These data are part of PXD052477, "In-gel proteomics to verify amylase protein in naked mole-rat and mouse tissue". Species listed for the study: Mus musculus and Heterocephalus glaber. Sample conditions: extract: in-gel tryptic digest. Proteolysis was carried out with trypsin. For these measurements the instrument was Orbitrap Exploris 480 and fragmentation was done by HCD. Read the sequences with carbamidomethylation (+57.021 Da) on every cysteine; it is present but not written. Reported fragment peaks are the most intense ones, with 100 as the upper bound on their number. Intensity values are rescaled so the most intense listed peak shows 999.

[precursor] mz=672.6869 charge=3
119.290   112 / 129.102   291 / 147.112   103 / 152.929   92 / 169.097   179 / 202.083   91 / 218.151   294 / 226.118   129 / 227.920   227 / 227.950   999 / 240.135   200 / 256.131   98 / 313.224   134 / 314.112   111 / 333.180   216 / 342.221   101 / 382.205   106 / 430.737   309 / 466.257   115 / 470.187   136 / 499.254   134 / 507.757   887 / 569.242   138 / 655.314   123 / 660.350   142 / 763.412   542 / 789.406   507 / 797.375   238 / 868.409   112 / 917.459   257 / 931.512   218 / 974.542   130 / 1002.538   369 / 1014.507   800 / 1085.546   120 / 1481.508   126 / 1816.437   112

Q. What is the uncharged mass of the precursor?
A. M = (m/z − 1.00728) × 3 = 2015.039 Da.

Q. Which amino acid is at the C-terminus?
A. Lysine (K)

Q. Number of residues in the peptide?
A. Residue count: 19.

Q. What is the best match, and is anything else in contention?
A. {"KHELPSAPAAPQEDLVDAK": "near certain"}

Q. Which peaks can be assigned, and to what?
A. 129.102 = y1-H2O, 147.112 = y1, 169.097 = int(AP), 218.151 = y2, 226.118 = int(PQ), 240.135 = int(APA), 256.131 = int(PSA), 333.180 = y3, 382.205 = b7^2, 430.737 = b8^2, 466.257 = b9^2, 470.187 = int(PQED), 499.254 = y9-NH3^2, 507.757 = y9^2, 660.350 = y6, 763.412 = b7, 789.406 = y7, 917.459 = y8, 931.512 = b9, 974.542 = a10, 1002.538 = b10, 1014.507 = y9, 1085.546 = y10

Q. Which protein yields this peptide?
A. Complement factor I (CFI, A0A0P6JB64, Heterocephalus glaber), residues 33 to 51.

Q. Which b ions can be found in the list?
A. b7, b8, b9 and b10.

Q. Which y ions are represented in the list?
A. y1, y2, y3, y6, y7, y8, y9 and y10.

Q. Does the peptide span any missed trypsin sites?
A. Yes, 1; the enzyme did not cut after K1.